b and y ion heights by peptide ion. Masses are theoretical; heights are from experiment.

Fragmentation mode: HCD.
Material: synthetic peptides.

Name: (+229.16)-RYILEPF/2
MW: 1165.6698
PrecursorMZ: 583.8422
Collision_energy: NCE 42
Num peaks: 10
166.086 15 y1
263.139 100 y2
386.271 26 b1
388.255 22 b4++
452.776 31 b5++
501.303 13 b6++
549.335 11 b2
662.419 23 b3
775.503 16 b4
904.545 17 b5

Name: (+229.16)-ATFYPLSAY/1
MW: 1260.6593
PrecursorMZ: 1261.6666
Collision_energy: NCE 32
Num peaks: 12
182.081 1 y1
301.207 12 b1
340.150 1 y3
402.255 30 b2
549.323 84 b3
550.287 11 y5
712.387 100 b4
713.350 4 y6
809.440 8 b5
922.524 16 b6
1009.556 15 b7
1080.593 6 b8

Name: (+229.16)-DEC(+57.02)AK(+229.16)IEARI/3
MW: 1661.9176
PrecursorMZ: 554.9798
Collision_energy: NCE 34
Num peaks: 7
345.197 29 b1
359.240 86 y3
531.786 71 b5++
588.328 29 b6++
652.850 100 b7++
659.871 14 y9++
688.368 14 b8++

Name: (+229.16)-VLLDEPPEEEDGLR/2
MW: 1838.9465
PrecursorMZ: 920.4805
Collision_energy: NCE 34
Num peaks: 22
175.119 21 y1
288.203 2 y2
329.239 64 b1
345.224 100 y3
442.323 43 b2
460.251 11 y4
521.246 2 y9++
555.407 20 b3
589.294 9 y5
670.434 67 b4
718.337 8 y6
799.476 43 b5
896.529 3 b6
944.432 6 y8
1041.485 42 y9
1122.624 2 b8
1170.527 21 y10
1251.667 2 b9
1285.554 7 y11
1398.638 5 y12
1495.737 4 b11
1511.722 7 y13

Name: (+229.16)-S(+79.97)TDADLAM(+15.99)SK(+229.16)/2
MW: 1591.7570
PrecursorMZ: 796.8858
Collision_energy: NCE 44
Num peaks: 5
376.276 100 y1
397.169 15 b1
463.308 65 y2
613.243 17 b3
799.307 14 b5

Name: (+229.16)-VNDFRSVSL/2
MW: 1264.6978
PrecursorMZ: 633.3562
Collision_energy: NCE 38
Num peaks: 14
132.102 5 y1
219.134 16 y2
329.239 15 b1
431.243 15 b5++
443.282 9 b2
474.759 7 b6++
524.293 5 b7++
558.308 100 b3
561.336 2 y5
567.809 9 b8++
705.377 9 b4
708.404 65 y6
823.431 2 y7
937.474 8 y8

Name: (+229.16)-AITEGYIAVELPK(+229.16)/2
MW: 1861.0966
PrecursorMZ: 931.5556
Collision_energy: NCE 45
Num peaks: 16
301.207 100 b1
376.276 28 y1
414.291 48 b2
473.328 81 y2
515.339 26 b3
586.413 8 y3
644.382 31 b4
701.403 71 b5
715.455 4 y4
814.524 2 y5
864.466 70 b6
885.561 2 y6
977.551 26 b7
1048.588 22 b8
1147.656 4 b9
1276.699 2 b10

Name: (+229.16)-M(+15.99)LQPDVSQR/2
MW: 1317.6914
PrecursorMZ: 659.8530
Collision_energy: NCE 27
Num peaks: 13
175.119 19 y1
303.178 3 y2
377.206 14 b1
390.210 4 y3
489.278 100 y4
490.290 30 b2
618.348 19 b3
701.358 17 y6
829.416 4 y7
830.428 30 b5
942.500 6 y8
1016.528 2 b7
1144.587 2 b8

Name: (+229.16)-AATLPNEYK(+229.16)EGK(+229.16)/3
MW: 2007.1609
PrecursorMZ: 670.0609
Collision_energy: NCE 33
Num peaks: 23
301.207 14 b1
372.244 11 b2
376.276 4 y1
433.297 14 y2
460.302 7 y4++
473.292 20 b3
541.834 20 y5++
562.340 13 y3
586.376 32 b4
606.355 5 y6++
663.377 1 y7++
711.903 45 y8++
723.922 8 b9++
768.445 10 y9++
788.443 9 b10++
797.472 3 b6
816.953 1 b11++
818.969 8 y10++
854.488 13 y11++
919.598 4 y4
926.514 100 b7
1082.661 3 y5
1422.799 8 y8

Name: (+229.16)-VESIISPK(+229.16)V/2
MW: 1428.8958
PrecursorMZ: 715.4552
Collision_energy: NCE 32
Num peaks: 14
329.239 68 b1
458.281 58 b2
475.344 4 y2
545.313 37 b3
572.397 100 y3
656.916 55 b8++
658.397 63 b4
659.429 96 y4
771.481 57 b5
772.513 71 y5
858.513 50 b6
885.597 14 y6
972.629 28 y7
1101.672 34 y8

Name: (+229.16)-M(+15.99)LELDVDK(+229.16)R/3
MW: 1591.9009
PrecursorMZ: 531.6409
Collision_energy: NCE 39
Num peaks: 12
175.119 7 y1
266.692 100 y2++
324.206 2 y3++
373.740 32 y4++
377.206 2 b1
487.795 6 y6++
490.290 1 b2
532.377 1 y2
552.317 2 y7++
608.859 3 y8++
619.332 2 b3
847.443 2 b5

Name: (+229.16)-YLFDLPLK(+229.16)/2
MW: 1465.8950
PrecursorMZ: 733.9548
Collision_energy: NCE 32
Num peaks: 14
376.276 25 y1
393.234 36 b1
489.360 3 y2
506.318 28 b2
586.413 70 y3
653.386 15 b3
699.497 75 y4
768.413 100 b4
814.524 18 y5
881.497 43 b5
961.592 25 y6
978.550 3 b6
1074.676 23 y7
1091.634 8 b7

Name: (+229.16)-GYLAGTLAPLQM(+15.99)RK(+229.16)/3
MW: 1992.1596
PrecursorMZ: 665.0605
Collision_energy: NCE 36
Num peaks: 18
266.692 17 y2++
287.192 33 b1
376.276 72 y1
450.255 50 b2
509.307 11 y6++
563.339 56 b3
601.368 6 y8++
634.376 50 b4
680.403 11 y10++
691.398 33 b5
715.921 17 y11++
772.463 11 y12++
792.445 100 b6
905.529 50 b7
976.567 100 b8
1017.608 22 y6
1088.645 6 y7
1186.703 17 b10